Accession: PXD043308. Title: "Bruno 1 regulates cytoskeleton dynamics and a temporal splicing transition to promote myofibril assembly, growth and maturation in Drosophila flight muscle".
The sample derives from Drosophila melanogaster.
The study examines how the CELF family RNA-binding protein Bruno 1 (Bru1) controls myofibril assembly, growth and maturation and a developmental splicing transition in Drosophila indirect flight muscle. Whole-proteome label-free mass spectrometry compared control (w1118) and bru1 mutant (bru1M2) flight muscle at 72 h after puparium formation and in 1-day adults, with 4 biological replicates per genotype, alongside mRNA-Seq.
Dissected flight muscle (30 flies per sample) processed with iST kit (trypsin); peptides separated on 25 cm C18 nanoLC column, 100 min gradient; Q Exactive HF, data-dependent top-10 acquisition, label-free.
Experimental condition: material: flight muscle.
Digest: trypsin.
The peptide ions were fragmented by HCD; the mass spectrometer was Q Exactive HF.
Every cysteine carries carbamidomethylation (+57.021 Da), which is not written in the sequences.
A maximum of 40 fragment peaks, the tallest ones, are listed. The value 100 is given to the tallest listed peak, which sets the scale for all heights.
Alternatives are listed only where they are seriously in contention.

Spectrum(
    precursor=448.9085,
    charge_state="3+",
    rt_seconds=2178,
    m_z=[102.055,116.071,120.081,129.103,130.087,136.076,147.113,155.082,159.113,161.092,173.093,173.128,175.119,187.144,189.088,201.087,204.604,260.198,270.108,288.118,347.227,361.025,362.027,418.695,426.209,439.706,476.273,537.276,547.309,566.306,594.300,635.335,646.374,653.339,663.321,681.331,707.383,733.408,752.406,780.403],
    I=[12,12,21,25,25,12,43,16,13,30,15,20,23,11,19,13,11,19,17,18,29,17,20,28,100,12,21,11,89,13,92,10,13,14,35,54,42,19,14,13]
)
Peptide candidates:
- EASRPASVAESIK | almost certain
Theoretical neutral mass: 1343.7045 Da; Explained intensity: 60%; Bond coverage: 9 of 12; Precursor neutral mass: 1343.704 Da
Peak identities: 147.113 = y1, 260.198 = y2, 347.227 = y3, 476.273 = y4, 547.309 = y5, 646.374 = y6, 733.408 = y7, 201.087 = b2, 288.118 = b3, 129.103 = y1-H2O, 130.087 = y1-NH3, 270.108 = b3-H2O, 426.209 = b4-H2O, 594.300 = b6-H2O, 681.331 = b7-H2O, 780.403 = b8-H2O, 102.055 = a1, 173.093 = a2